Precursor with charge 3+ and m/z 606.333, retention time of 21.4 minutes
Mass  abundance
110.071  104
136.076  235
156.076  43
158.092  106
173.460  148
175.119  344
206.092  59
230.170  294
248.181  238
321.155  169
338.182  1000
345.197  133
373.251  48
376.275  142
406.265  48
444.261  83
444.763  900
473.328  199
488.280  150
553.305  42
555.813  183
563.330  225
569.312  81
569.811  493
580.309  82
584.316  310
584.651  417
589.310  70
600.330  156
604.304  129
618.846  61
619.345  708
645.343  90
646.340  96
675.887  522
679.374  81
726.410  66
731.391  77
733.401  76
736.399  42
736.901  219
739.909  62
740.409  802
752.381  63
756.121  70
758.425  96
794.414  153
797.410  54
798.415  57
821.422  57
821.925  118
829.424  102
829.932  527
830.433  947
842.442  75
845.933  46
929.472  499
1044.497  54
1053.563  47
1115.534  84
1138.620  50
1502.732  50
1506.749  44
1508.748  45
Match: (+229.16)-DK(+229.16)ADSYVLEYR, probability 99%
Chemical formula: C76[13C]8H131N17[15N]2O25; Matched intensity: 56%; Bonds covered: 10 of 10; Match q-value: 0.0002; Taxon: Homo sapiens; Observed mass: 1815.977 Da; Order taken from the database: none
What each peak is: 136.076: immonium Y | 158.092: y1-17 | 175.119: y1 | 230.170: cleaved tag | 321.155: y2-17 | 338.182: y2 | 345.197: b1 | 444.763: b4^2 | 488.280: b5^2 | 569.811: b6^2 | 580.309: y4 | 600.330: p-18^3 | 619.345: b7^2 | 675.887: b8^2 | 679.374: y5 | 736.901: y10^2 | 740.409: b9^2 | 842.442: y6 | 929.472: y7 | 1044.497: y8 | 1115.534: y9 | 1138.620: b6

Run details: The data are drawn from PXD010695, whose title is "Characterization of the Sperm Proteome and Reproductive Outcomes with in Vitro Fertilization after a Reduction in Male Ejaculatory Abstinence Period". The analysed material came from Homo sapiens. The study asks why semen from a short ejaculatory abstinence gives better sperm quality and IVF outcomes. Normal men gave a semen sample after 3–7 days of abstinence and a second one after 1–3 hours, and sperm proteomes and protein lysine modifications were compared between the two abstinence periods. Experimental condition: material: sperm from semen; clinical group: normal. The protease here was trypsin. Run on Orbitrap Fusion, fragmented with HCD.